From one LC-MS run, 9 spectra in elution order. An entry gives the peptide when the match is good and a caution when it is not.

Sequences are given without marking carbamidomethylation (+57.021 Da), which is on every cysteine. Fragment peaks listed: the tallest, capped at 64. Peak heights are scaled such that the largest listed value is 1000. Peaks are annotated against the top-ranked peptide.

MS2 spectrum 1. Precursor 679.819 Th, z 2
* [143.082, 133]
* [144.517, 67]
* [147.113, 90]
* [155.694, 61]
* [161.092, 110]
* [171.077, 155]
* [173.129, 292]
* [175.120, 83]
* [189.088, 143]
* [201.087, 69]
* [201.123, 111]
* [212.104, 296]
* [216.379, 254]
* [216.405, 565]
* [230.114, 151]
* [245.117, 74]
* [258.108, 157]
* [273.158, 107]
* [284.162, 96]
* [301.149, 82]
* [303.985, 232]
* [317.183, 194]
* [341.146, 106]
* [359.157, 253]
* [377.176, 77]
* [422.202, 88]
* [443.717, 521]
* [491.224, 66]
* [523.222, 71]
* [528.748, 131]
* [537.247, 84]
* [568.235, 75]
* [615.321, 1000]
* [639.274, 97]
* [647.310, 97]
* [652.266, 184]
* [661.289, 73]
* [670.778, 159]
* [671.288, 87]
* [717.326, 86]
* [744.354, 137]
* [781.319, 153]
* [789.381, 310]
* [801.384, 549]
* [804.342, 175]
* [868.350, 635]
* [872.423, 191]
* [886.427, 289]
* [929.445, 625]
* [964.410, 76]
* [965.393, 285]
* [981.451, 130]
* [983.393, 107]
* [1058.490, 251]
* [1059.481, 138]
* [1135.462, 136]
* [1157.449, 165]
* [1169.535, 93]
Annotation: y1 at 175.120 | y7 at 615.321 | y9 at 801.384 | y10 at 872.423 | y11 at 929.445 | y12 at 1058.490 | b3 at 230.114 | b4 at 301.149 | b3-H2O at 212.104 | a4 at 273.158 | AEG internal at 258.108 | GEPG internal at 341.146 | SAAE internal at 359.157
Potential peptides:
#1 ASAAEGAGEPGASAGR | 0.99
Modified residues: none | Explained intensity: 34%

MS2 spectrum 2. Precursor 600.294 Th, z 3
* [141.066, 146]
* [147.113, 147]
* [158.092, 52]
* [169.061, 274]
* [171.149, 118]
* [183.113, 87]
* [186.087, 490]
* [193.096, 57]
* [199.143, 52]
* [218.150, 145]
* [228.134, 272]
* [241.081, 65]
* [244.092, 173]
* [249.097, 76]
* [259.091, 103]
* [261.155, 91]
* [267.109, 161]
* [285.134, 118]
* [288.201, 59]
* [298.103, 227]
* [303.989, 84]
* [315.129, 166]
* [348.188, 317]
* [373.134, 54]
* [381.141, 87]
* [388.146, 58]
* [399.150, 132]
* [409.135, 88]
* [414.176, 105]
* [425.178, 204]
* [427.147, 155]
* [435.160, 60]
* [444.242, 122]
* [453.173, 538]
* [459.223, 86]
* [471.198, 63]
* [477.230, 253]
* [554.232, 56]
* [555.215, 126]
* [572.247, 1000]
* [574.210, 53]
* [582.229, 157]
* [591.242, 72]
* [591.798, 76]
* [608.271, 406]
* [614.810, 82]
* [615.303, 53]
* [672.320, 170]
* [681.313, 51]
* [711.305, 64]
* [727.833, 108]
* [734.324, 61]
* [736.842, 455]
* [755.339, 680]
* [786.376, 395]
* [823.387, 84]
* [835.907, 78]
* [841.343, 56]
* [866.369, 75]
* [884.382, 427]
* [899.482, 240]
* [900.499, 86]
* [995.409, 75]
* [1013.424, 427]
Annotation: y1 at 147.113 | y2 at 218.150 | y4 at 444.242 | y8 at 899.482 | y11²⁺ at 614.810 | y12²⁺ at 672.320 | y13²⁺ at 736.842 | y14²⁺ at 786.376 | y15²⁺ at 835.907 | b3 at 228.134 | y13-H2O²⁺ at 727.833
Potential peptides:
#1 GAVVEDAEEPKTEPEAK | 0.99
Modified residues: none | Explained intensity: 20%
Likely co-fragmented peptide: ANEEFMESNK/2 at m/z 599.76, with b2 at 186.087 | y2 at 261.155 | b3 at 315.129 | y3 at 348.188 | y4 at 477.230 | b5 at 591.242 | y5 at 608.271 | y6 at 755.339 | y7 at 884.382 | y8 at 1013.424

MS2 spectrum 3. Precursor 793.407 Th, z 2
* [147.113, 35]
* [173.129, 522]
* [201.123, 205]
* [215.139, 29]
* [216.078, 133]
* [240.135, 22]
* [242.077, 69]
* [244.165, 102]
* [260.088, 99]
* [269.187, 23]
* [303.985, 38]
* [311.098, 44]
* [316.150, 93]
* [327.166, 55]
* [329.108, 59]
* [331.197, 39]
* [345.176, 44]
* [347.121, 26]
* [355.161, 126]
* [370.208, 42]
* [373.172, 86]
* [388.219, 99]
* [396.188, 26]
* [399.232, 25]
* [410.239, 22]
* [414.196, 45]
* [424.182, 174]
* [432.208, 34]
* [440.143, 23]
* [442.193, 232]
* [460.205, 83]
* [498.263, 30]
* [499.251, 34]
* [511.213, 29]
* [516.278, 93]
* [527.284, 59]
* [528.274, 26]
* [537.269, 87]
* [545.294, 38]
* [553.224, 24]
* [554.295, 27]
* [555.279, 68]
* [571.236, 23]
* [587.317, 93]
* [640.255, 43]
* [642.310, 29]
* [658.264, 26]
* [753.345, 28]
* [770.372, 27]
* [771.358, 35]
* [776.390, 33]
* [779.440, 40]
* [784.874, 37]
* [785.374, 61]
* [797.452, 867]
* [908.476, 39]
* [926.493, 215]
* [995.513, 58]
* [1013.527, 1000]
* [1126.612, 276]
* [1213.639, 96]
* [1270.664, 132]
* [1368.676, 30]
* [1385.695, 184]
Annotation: y1 at 147.113 | y2 at 244.165 | y3 at 331.197 | y4 at 388.219 | y5 at 516.278 | y6 at 587.317 | y8 at 797.452 | y8²⁺ at 399.232 | y9 at 926.493 | y10 at 1013.527 | y11 at 1126.612 | y12 at 1213.639 | y13 at 1270.664 | y14 at 1385.695 | b2 at 201.123 | b3 at 316.150 | b4 at 373.172 | b5 at 460.205 | y4-H2O at 370.208 | y5-H2O at 498.263 | y5-NH3 at 499.251 | y8-H2O at 779.440 | y9-H2O at 908.476 | y10-H2O at 995.513 | y14-NH3 at 1368.676 | b4-H2O at 355.161 | b5-H2O at 442.193 | b6-H2O at 555.279 | b7-H2O at 642.310 | b8-H2O at 771.358 | a2 at 173.129 | a4 at 345.176 | a5 at 432.208 | DGS-H2O internal at 242.077 | DGS internal at 260.088 | PLAQ internal at 410.239 | PLAQGS internal at 554.295
Potential peptides:
#1 SIDGSISEPLAQGSPK | 0.99
Modified residues: none | Explained intensity: 81%

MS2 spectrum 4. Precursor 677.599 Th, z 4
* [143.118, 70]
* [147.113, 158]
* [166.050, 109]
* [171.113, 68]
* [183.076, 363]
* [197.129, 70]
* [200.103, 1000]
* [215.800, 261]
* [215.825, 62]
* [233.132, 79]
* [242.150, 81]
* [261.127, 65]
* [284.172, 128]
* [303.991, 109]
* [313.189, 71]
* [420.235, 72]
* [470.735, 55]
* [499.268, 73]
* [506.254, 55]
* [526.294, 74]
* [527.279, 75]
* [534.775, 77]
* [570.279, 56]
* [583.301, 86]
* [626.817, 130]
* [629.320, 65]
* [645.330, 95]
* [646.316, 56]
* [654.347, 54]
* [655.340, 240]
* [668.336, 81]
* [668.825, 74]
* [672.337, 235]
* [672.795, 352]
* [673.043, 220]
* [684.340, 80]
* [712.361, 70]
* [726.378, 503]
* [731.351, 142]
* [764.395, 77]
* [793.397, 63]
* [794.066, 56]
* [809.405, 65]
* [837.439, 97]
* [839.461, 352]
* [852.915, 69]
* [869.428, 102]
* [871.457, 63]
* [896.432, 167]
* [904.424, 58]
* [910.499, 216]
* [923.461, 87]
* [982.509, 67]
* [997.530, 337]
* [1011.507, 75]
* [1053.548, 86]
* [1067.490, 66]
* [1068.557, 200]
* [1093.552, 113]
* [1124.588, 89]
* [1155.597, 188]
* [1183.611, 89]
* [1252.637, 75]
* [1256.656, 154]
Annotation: y1 at 147.113 | y2 at 284.172 | y4 at 526.294 | y5 at 655.340 | y6 at 726.378 | y7 at 839.461 | y7²⁺ at 420.235 | y8 at 910.499 | y9 at 997.530 | y9²⁺ at 499.268 | y10 at 1068.557 | y11 at 1155.597 | y12 at 1256.656 | b2 at 200.103 | b3 at 313.189 | b8²⁺ at 470.735 | b11 at 1252.637 | y13-NH3²⁺ at 684.340 | b2-NH3 at 183.076 | b19-H2O²⁺ at 982.509 | QI internal at 242.150
Potential peptides:
#1 AQIQQFHSQIAAQTSASALAEELHK | 0.98
Modified residues: none | Explained intensity: 51%

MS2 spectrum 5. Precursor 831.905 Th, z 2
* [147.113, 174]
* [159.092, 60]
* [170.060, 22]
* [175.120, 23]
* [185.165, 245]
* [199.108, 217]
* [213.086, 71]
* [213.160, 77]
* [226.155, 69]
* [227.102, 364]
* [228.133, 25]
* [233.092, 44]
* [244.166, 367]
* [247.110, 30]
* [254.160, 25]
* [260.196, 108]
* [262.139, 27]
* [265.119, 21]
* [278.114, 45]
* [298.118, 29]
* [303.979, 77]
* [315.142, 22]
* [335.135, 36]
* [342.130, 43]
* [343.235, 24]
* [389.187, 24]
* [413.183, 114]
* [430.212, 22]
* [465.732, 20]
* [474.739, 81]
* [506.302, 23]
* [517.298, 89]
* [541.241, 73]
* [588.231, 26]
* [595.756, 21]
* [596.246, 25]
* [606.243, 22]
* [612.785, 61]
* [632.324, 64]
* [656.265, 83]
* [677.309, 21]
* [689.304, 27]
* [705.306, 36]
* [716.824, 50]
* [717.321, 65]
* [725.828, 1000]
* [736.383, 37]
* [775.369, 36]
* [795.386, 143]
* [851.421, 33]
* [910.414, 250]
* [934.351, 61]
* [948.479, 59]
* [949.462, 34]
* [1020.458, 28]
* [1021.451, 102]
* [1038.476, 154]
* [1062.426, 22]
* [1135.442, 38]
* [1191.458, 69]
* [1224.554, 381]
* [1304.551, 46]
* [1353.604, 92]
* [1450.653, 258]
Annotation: y1 at 147.113 | y2 at 260.196 | y4 at 517.298 | y5 at 632.324 | y6 at 795.386 | y7 at 910.414 | y8 at 1038.476 | y9 at 1224.554 | y9²⁺ at 612.785 | y10 at 1353.604 | y10²⁺ at 677.309 | y11 at 1450.653 | y11²⁺ at 725.828 | y12²⁺ at 775.369 | b2 at 213.160 | y6-H2O²⁺ at 389.187 | y8-H2O at 1020.458 | y8-NH3 at 1021.451 | y11-H2O²⁺ at 716.824 | y11-NH3²⁺ at 717.321 | a2 at 185.165 | PE-CO internal at 199.108 | PE internal at 227.102 | PEW internal at 413.183 | PEWQ internal at 541.241 | PEWQD internal at 656.265 | Imm-W at 159.092
Potential peptides:
#1 IVPEWQDYDQEIK | 0.99
Modified residues: none | Explained intensity: 72%

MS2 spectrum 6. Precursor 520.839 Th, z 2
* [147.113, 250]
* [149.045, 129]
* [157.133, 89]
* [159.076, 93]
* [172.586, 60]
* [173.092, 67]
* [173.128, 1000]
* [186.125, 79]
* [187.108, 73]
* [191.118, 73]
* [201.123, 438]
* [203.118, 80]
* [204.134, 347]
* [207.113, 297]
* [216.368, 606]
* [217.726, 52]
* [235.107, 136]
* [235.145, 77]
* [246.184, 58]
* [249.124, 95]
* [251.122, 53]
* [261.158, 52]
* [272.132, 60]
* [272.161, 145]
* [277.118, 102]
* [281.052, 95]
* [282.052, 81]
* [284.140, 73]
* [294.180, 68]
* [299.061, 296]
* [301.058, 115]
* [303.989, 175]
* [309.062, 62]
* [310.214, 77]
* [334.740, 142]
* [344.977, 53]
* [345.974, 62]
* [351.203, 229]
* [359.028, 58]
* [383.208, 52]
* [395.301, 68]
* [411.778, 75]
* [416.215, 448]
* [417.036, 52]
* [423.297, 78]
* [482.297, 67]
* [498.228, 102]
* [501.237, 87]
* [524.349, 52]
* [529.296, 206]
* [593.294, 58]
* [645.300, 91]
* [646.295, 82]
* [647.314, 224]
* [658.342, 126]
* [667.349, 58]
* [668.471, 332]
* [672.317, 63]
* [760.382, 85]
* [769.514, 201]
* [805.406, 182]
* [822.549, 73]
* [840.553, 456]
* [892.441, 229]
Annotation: y1 at 147.113 | y2 at 246.184 | y6 at 668.471 | y6²⁺ at 334.740 | y7 at 769.514 | y8 at 840.553 | b2 at 201.123 | b3 at 272.161 | y8-H2O at 822.549 | y8-H2O²⁺ at 411.778 | a2 at 173.128 | PIV internal at 310.214 | PIVL internal at 423.297
Potential peptides:
#1 SLATPIVLVK | 0.99
Modified residues: none | Explained intensity: 34%

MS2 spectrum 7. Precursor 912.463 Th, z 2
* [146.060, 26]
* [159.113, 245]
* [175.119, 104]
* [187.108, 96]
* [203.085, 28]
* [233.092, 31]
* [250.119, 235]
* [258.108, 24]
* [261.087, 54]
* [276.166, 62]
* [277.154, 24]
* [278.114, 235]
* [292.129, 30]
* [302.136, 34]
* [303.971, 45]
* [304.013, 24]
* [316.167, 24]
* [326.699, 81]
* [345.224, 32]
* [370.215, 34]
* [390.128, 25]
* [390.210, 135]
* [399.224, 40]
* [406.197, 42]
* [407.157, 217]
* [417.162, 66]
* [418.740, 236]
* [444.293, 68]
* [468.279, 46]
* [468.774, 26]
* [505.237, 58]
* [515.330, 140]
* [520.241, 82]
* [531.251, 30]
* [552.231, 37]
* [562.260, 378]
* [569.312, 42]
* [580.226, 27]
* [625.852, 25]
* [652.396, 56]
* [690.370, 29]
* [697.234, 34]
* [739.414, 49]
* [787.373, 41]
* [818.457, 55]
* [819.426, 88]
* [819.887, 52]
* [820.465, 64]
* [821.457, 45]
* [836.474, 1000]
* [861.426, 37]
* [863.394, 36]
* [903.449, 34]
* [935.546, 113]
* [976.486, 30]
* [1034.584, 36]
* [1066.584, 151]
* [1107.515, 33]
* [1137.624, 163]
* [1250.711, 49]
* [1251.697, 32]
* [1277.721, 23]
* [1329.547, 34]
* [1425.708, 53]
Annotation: y4 at 406.197 | y7 at 787.373 | y13 at 1425.708 | b4 at 399.224 | y2-NH3 at 187.108 | y3-NH3 at 302.136 | prec-H2O²⁺ at 903.449
Potential peptides:
#1 TPLSPEELGLPFHSDGK | 0.60

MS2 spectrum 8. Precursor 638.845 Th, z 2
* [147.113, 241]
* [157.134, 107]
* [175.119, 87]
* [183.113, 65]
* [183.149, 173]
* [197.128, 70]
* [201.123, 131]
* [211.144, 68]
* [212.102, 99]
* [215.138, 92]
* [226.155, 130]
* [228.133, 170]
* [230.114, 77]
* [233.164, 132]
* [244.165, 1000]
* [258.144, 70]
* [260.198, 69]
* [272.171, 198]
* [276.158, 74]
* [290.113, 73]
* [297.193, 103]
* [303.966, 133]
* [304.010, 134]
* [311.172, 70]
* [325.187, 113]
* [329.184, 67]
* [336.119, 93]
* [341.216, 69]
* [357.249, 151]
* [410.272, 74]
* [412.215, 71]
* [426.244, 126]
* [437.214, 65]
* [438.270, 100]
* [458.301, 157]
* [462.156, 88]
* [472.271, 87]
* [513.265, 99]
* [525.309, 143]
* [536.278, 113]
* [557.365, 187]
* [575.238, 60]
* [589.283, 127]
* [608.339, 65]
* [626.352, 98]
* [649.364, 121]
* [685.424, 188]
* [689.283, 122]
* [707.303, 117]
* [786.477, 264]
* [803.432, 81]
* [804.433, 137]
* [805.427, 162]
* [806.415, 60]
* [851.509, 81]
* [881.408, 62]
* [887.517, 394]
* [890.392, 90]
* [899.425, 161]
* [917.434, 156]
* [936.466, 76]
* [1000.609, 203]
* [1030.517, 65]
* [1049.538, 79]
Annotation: y1 at 147.113 | y2 at 260.198 | y7 at 805.427 | y8 at 936.466 | y9 at 1049.538 | b2 at 228.133 | b3 at 341.216
Potential peptides:
#1 LNLMTEVSELK | 0.90
Modified residues: none | Explained intensity: 10%
Likely co-fragmented peptide: GSYGDLGGPIITTQVTIPK/3 at m/z 639.68, with y2 at 244.165 | y3 at 357.249 | y5 at 557.365 | y6 at 685.424 | y8 at 887.517 | b10 at 917.434 | b11 at 1030.517

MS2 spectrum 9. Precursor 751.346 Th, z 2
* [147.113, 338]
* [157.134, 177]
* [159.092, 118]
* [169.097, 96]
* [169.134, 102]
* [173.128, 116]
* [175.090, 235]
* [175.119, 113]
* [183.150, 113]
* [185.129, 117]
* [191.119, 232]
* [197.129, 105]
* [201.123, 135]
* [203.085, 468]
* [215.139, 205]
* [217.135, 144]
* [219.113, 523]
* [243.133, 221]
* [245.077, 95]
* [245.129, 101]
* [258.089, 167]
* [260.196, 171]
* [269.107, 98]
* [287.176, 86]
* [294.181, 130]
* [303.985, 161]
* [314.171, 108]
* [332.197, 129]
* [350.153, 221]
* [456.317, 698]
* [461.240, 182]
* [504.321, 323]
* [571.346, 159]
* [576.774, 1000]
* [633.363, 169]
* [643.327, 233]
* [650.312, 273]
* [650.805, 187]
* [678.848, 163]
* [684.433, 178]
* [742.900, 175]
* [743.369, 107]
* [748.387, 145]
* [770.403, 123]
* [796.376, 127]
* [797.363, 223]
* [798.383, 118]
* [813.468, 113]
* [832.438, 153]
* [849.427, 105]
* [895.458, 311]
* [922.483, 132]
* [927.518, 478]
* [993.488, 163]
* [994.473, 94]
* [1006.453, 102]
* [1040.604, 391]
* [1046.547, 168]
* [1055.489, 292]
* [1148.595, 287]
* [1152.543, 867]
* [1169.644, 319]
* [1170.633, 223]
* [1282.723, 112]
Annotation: y1 at 147.113 | y2 at 294.181 | y4 at 504.321 | y5 at 633.363 | y6 at 748.387 | y7 at 895.458 | y8 at 1055.489 | y9 at 1152.543 | y9²⁺ at 576.774 | y10²⁺ at 650.312 | b2 at 203.085 | b3 at 350.153 | a2 at 175.090
Potential peptides:
#1 MAFPCFDEPLFK | 0.99
Modified residues: only the fixed ones | Explained intensity: 34%

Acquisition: The sample is from Bos taurus. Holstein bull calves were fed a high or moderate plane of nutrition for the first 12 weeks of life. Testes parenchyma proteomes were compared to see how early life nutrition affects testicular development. Experimental condition: material: testes parenchyma. enzyme=trypsin. Tandem mass spectra were obtained on Q Exactive by means of HCD fragmentation.